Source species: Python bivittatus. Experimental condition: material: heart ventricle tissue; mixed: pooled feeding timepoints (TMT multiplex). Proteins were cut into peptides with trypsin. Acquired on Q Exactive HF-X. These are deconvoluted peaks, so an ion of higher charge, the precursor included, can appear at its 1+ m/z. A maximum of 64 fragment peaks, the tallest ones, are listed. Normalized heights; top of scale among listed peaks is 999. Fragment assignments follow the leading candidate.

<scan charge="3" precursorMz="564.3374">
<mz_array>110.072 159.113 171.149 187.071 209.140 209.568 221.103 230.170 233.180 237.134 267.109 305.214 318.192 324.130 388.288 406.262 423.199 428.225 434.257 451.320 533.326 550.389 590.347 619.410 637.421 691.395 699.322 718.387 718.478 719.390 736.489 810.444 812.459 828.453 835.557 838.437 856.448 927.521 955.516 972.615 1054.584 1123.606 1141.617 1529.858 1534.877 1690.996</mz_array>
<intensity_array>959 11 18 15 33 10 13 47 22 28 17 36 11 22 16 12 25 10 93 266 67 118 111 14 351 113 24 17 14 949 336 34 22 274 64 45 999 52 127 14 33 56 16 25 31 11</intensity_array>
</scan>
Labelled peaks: y1 451.320 | y2 550.389 | y3 637.421 | y4 736.489 | y5 835.557 | y6 972.615 | b1 434.257 | b2 533.326 | b3 590.347 | b4 719.390 | b5 856.448 | b6 955.516 | b7 1054.584 | b8 1141.617 | y3-H2O 619.410 | y4-H2O 718.478 | b5-H2O 838.437 | b8-H2O 1123.606 | a1 406.262 | a4 691.395 | a5 828.453 | a6 927.521 | p 1690.996 | GE internal 187.071 | HV-CO internal 209.140 | HV internal 237.134 | EH internal 267.109 | GEH internal 324.130 | VGEH internal 423.199 | H immonium 110.072 | cleaved tag 305.214
Match: [+304.2071]-EVGEHVVSVK[+304.2071]
Posterior probability: 99%
Molecular formula: C63[13C]14H129N15[15N]4O22 | Calculated mass: 1689.9911 Da | Mass error: -0.4 ppm | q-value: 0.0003 | Source protein: Filamin-C (FLNC, A0A9F5IMK9) | Protein positions: 2012-2021 | Residues the ladder does not order: none